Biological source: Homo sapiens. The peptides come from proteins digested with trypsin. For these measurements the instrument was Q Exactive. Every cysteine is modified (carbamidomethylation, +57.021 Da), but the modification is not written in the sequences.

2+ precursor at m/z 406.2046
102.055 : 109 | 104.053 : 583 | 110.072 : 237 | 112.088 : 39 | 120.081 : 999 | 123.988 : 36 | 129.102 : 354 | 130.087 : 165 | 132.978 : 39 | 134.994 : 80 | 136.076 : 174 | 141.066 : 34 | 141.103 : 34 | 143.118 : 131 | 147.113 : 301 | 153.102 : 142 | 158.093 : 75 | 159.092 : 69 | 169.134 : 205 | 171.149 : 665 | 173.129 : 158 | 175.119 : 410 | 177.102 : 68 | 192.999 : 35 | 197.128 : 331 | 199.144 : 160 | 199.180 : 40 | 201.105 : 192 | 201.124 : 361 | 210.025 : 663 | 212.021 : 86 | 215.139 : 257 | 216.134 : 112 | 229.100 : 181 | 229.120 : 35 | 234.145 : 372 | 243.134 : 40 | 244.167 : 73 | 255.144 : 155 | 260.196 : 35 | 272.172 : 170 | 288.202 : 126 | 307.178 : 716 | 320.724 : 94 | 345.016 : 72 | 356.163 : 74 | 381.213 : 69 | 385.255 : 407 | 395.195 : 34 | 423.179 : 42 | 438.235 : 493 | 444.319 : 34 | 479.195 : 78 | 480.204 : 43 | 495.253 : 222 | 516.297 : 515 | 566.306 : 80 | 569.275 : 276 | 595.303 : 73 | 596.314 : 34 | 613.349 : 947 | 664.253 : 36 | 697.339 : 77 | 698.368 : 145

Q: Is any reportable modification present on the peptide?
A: None to report.

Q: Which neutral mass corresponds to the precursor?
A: 810.395 Da, i.e. (m/z − 1.00728) × 2.

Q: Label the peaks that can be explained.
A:
- y1, 147.11
- y2, 234.15
- y3, 381.21
- y4, 438.24
- y5, 569.28
- b2, 243.13
- y1-18, 129.10
- y1-17, 130.09
- y2-18, 216.13
- b3-18, 356.16
- a1, 102.06
- a2, 215.14
- immonium M, 104.05
- immonium F, 120.08

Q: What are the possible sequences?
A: ELMGFSK [firm, 99%]

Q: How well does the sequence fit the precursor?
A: By calculation the m/z is 406.2046, which means an error of +0.1 ppm.

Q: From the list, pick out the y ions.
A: y1, y2, y3, y4 and y5.